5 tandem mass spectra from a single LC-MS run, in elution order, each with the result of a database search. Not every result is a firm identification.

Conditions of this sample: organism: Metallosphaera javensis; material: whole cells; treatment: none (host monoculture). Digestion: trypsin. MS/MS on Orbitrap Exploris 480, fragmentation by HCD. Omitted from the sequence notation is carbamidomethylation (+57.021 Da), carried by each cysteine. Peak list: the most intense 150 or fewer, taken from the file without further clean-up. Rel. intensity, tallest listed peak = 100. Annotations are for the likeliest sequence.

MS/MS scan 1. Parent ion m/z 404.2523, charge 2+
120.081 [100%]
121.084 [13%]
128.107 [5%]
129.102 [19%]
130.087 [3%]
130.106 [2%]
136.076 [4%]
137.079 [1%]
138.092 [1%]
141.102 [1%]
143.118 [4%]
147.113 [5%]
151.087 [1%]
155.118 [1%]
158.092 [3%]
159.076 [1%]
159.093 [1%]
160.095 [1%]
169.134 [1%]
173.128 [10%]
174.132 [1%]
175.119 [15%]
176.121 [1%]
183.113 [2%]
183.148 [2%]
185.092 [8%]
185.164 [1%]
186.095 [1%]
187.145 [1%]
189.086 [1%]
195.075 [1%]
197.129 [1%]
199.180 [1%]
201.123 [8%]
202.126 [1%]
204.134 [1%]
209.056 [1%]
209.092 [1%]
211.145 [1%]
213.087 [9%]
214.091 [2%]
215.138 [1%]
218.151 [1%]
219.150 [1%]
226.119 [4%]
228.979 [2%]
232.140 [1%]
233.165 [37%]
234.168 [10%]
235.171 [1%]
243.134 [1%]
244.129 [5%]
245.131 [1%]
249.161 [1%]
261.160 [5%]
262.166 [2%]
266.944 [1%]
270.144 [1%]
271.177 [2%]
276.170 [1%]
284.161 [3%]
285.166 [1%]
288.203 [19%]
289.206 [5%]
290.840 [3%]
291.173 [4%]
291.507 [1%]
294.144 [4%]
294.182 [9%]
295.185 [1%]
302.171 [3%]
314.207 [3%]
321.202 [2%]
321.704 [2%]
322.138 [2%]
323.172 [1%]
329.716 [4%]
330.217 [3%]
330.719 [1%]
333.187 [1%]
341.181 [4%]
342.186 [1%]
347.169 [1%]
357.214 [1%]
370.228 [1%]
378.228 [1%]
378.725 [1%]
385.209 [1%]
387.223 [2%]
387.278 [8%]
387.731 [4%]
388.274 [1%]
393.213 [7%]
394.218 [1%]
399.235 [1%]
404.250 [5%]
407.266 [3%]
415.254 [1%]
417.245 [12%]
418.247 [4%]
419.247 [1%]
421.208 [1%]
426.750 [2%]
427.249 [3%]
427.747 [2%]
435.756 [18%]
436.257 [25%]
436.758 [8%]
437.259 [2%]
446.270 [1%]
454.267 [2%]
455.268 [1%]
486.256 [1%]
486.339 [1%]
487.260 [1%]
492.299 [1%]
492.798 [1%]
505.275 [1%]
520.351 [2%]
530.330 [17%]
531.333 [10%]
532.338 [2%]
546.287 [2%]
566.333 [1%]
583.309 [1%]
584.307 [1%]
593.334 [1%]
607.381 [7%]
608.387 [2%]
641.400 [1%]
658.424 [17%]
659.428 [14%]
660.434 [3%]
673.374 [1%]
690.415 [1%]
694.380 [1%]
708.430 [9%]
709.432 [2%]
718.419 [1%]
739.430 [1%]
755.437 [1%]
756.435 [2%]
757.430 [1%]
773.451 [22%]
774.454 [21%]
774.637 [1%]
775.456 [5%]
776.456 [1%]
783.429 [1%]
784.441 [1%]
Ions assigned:
120.081,Imm-F
121.084,Imm-F isotope
129.102,y1-H2O
130.087,y1-NH3
130.106,y1-H2O isotope
147.113,y1
173.128,a2
174.132,a2 isotope
183.113,b2-H2O
201.123,b2
202.126,b2 isotope
270.144,b3-H2O
276.170,y2-H2O
284.161,internal TSL-H2O
285.166,internal TSL-H2O isotope
294.182,y2
295.185,y2 isotope
302.171,internal TSL
314.207,internal SLI
404.250,precursor²⁺
407.266,y3
415.254,internal TSLI
520.351,y4
607.381,y5
608.387,y5 isotope
690.415,y6-H2O
708.430,y6
709.432,y6 isotope
First choice: VTSLIFK (confidence 0.95)
Mods: none | Elemental formula: C39H66N8O10 | Explained intensity: 32%

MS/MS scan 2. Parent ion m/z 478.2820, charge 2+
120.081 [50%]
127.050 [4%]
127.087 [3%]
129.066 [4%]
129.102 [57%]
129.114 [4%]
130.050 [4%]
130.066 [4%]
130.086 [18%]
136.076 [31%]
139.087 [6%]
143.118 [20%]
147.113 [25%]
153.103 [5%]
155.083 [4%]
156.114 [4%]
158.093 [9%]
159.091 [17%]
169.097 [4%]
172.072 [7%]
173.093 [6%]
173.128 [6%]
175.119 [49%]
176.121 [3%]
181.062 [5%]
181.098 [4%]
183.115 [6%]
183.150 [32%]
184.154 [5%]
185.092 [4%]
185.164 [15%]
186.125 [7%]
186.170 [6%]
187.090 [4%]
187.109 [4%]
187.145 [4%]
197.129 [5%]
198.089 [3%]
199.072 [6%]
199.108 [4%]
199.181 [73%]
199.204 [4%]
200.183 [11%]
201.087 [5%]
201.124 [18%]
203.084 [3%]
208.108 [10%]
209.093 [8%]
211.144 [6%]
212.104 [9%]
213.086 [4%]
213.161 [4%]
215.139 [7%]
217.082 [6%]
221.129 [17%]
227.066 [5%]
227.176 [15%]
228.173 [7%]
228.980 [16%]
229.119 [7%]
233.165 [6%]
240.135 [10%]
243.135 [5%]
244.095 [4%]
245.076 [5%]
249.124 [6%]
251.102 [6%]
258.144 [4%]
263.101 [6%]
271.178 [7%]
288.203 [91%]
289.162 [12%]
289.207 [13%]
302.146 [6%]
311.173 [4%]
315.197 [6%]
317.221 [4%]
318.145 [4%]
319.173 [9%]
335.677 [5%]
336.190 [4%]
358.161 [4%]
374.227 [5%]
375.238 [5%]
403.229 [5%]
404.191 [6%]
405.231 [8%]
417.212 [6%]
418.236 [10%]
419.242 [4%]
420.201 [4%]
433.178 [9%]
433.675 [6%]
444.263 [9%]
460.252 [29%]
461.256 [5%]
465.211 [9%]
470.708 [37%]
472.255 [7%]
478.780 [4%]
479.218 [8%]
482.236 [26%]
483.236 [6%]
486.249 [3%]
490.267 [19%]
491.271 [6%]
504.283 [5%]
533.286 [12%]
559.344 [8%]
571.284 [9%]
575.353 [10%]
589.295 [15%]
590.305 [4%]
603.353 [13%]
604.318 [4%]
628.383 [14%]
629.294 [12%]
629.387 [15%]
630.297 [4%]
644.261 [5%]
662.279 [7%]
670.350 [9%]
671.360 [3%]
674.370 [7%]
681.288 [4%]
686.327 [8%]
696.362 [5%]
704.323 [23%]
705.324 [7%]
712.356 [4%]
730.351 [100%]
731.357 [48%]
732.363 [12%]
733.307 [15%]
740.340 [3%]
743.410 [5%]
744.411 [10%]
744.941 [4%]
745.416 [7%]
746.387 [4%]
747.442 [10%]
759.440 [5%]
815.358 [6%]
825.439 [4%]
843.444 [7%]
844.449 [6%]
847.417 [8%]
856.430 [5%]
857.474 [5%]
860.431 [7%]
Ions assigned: none
First choice: no reliable match

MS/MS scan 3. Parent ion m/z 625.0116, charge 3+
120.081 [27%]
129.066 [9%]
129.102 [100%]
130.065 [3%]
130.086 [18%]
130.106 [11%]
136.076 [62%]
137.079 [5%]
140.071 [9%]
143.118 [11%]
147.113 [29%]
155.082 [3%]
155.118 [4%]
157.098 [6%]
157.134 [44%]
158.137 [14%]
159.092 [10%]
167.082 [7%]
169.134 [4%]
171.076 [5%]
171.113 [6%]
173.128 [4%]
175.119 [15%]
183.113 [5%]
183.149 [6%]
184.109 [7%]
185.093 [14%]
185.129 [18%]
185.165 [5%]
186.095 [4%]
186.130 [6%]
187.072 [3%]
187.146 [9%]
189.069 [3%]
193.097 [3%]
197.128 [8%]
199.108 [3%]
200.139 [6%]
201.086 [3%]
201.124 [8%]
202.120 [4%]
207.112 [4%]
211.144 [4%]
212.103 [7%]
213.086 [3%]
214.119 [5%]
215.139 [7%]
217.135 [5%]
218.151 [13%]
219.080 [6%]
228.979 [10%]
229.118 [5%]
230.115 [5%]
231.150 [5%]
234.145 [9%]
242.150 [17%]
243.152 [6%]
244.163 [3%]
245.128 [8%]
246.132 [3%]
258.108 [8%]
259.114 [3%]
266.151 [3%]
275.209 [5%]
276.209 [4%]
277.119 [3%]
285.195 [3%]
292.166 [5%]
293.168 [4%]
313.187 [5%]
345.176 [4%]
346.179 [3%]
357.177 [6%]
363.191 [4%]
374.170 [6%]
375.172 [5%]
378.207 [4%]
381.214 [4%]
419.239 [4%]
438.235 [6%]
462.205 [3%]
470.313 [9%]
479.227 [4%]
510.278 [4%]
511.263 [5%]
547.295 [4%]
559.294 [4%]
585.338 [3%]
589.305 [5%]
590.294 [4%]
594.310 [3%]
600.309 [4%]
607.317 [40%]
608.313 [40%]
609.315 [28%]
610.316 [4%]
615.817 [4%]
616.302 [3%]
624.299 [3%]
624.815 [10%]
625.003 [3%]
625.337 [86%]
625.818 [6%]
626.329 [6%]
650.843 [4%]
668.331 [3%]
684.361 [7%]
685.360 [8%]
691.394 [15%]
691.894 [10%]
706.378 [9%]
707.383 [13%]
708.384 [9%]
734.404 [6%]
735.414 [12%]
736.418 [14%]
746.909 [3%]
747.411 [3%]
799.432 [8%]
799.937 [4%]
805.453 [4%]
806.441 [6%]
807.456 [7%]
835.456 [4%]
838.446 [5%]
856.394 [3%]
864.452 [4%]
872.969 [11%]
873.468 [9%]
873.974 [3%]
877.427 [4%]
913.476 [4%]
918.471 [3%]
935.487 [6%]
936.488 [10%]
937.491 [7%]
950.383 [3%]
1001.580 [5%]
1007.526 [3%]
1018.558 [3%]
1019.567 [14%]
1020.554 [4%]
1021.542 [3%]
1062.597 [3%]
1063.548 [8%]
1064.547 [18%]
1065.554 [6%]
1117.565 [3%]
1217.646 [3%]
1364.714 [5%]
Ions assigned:
120.081,Imm-F
129.102,y1-H2O
130.086,y1-NH3
130.106,y1-H2O isotope
136.076,Imm-Y
137.079,Imm-Y isotope
147.113,y1
200.139,y2-H2O
201.124,y2-NH3
218.151,y2
381.214,y3
438.235,y4
691.394,y12²⁺
691.894,y12²⁺ isotope
746.909,b13²⁺
747.411,b13²⁺ isotope
799.432,y14²⁺
799.937,y14²⁺ isotope
835.456,y8-NH3
864.452,y15-NH3²⁺
872.969,y15²⁺
873.468,y15²⁺ isotope
873.974,y15²⁺ 2nd isotope
1021.542,b8
First choice: KFTDYRPLSITLGYAK (confidence 0.90)
Mods: none | Elemental formula: C88H137N21O24 | Explained intensity: 28%

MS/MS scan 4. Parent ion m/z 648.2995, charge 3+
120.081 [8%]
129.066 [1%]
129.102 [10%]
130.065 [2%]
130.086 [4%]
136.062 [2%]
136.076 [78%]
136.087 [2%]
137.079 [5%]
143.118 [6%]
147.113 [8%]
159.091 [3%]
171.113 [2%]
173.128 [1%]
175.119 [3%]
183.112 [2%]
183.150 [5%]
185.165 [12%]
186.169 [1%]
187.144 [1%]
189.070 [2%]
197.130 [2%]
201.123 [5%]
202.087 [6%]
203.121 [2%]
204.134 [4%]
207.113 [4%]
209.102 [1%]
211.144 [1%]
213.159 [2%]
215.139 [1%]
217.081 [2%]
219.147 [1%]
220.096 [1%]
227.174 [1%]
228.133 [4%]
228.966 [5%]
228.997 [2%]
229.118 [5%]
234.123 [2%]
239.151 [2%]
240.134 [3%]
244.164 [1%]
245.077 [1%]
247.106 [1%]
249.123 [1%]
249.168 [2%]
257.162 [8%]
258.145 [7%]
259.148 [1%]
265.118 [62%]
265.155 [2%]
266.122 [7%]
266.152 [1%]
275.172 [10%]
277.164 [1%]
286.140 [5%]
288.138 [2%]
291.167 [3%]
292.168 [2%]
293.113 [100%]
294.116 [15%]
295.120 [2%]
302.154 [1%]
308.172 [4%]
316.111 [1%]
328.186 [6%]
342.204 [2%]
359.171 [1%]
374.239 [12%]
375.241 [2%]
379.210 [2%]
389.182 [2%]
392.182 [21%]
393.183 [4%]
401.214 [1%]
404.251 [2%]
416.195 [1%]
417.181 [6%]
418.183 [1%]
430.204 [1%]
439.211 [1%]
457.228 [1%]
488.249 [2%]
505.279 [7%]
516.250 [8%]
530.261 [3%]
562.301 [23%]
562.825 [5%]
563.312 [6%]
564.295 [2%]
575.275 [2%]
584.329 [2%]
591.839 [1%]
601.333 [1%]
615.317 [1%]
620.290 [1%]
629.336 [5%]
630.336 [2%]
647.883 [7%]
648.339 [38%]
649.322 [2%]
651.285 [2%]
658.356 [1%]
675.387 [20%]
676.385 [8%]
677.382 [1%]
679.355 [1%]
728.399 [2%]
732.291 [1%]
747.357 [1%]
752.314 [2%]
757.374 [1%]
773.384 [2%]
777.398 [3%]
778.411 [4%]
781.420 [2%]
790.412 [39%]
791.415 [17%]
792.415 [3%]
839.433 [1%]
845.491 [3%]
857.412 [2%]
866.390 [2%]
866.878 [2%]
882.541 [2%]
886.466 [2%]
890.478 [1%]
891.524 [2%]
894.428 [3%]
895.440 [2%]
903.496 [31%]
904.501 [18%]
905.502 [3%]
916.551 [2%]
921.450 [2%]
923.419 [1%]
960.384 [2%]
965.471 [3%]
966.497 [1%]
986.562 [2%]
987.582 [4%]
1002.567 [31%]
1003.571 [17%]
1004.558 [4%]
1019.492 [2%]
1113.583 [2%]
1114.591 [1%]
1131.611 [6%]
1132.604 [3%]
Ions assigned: none
First choice: no reliable match
Several fragments fit a peptide of similar m/z: YEVIDIGMVQK [z=2] - y1 147.113, y2 275.172, b2 293.113, y3 374.239, b3 392.182, y4 505.279, y5 562.301, b5 620.290, y6 675.387, y7 790.412, y8 903.496, y9 1002.567, y10 1131.611

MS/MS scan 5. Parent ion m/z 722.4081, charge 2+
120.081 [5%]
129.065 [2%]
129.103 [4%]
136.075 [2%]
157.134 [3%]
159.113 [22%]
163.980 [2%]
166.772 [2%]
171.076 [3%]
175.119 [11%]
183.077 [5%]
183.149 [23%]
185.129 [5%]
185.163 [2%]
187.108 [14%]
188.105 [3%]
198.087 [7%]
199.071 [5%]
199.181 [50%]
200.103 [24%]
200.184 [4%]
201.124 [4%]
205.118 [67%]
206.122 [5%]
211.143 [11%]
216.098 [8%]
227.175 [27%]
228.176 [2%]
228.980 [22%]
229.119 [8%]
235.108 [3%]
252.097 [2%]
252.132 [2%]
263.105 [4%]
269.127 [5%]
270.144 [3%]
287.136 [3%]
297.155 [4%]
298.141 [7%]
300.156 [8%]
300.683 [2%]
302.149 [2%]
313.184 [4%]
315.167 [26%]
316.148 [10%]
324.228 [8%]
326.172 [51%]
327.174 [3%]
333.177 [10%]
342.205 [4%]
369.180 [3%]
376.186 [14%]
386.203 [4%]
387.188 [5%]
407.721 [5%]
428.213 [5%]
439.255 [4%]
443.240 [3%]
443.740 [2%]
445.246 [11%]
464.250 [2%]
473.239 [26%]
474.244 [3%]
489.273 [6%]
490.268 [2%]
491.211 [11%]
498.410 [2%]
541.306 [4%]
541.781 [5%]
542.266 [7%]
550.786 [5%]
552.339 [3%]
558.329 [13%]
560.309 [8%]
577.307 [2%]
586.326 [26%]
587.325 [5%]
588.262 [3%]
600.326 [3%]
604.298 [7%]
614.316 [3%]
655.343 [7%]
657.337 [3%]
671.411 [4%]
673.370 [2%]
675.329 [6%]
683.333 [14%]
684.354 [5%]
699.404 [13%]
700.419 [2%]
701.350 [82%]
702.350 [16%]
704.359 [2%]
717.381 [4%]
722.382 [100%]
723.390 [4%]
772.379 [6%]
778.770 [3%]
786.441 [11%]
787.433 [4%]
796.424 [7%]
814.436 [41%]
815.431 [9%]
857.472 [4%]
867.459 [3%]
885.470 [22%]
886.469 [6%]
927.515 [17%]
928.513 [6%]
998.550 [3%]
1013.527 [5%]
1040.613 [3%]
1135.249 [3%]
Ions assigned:
120.081,Imm-F
187.108,y2-H2O
199.181,a2
200.184,a2 isotope
205.118,y2
206.122,y2 isotope
227.175,b2
228.176,b2 isotope
269.127,internal AQS-H2O
287.136,internal AQS
300.156,internal DLA
313.184,internal LAQ
315.167,y3-H2O
316.148,y3-NH3
324.228,b3
326.172,internal PLD
327.174,internal PLD isotope
333.177,y3
342.205,internal LDL
376.186,internal LDF
386.203,y4-H2O
387.188,y4-NH3
428.213,internal DLAQ
439.255,internal LPLD
473.239,internal PLDF
474.244,internal PLDF isotope
489.273,internal LDFL
491.211,internal DFLD
552.339,b5
586.326,internal PLDFL
587.325,internal PLDFL isotope
614.316,y6-H2O
671.411,a6
699.404,b6
701.350,internal PLDFLD
702.350,internal PLDFLD isotope
927.515,b8
928.513,b8 isotope
First choice: ILPLDFLDLAQSV (confidence 0.95)
Mods: none | Elemental formula: C68H110N14O20 | Explained intensity: 49%